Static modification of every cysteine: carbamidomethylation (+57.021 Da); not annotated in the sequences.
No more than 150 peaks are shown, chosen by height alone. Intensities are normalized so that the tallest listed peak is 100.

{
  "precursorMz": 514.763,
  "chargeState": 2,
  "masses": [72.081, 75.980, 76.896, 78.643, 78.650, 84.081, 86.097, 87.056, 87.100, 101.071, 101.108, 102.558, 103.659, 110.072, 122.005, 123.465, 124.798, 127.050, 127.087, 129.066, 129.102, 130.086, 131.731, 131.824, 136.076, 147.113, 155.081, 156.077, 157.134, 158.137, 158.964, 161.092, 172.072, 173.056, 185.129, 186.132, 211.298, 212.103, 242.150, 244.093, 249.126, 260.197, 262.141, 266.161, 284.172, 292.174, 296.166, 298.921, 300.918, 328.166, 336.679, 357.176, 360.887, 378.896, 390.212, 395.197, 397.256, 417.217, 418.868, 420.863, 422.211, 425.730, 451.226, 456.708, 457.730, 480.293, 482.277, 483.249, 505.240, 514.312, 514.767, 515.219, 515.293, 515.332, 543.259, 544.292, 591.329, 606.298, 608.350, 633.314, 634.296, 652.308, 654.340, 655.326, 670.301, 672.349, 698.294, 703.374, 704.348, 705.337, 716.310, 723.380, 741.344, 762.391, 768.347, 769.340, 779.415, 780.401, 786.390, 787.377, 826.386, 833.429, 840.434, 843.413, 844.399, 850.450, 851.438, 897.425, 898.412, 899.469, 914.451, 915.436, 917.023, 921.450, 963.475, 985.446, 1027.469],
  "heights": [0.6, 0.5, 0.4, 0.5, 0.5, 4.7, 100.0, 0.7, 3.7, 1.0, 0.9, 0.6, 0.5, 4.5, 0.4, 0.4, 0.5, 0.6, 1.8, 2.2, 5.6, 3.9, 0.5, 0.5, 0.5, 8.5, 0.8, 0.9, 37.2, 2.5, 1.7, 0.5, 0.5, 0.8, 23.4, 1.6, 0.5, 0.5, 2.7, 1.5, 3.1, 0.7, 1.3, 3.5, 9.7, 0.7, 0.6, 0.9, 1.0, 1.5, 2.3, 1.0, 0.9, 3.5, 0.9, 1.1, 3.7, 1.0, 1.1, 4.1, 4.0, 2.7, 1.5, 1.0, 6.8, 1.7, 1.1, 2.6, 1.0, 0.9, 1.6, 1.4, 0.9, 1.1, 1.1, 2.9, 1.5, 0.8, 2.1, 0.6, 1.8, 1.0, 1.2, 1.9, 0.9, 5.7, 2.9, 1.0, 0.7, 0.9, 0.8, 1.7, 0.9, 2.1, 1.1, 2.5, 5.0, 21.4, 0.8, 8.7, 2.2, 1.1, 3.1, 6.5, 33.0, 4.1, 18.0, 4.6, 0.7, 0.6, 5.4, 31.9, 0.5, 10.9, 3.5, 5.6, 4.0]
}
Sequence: IAGN(deam)QM(ox)LHK [very high]
PTMs: deamidation on N4 and oxidation on M6 | Formula: C43H73N13O14S | Calculated mass: 1027.5121 Da | Backbone bonds with an ion: 8 of 8 | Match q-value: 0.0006 | Organism: Nitrososphaera viennensis | Precursor neutral mass: 1027.511 Da
Ion assignments:
ion	m/z
Imm-K-NH3	84.081
Imm-L/I	86.097
Imm-L/I M+1	87.100
Imm-Q	101.071
Imm-K	101.108
Imm-H	110.072
int(AG)	129.066
y1-H2O	129.102
y1-NH3	130.086
y1	147.113
a2	157.134
a2 M+1	158.137
int(GN(deam))	173.056
b2	185.129
b2 M+1	186.132
b3	242.150
int(N(deam)Q)	244.093
y2-H2O	266.161
y2	284.172
y5-NH3^2	328.166
y5^2	336.679
b4	357.176
y3	397.256
y4-CH4SO	480.293
p^2	514.767
y4	544.292
y5-CH4SO	608.350
y5-NH3	655.326
y5	672.349
y6-CH4SO	723.380
y7-CH4SO	780.401
y6	787.377
y7	844.399
y8-CH4SO	851.438
y8-NH3	898.412
y8	915.436

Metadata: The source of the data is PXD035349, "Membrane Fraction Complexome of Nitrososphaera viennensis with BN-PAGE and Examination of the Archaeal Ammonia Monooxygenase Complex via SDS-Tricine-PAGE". The sample was taken from Nitrososphaera viennensis EN76. Protease for the digest: trypsin. Acquired on Q Exactive HF. Peaks come from MaxQuant's processed lists, in which most multiply charged fragments are given as 1+.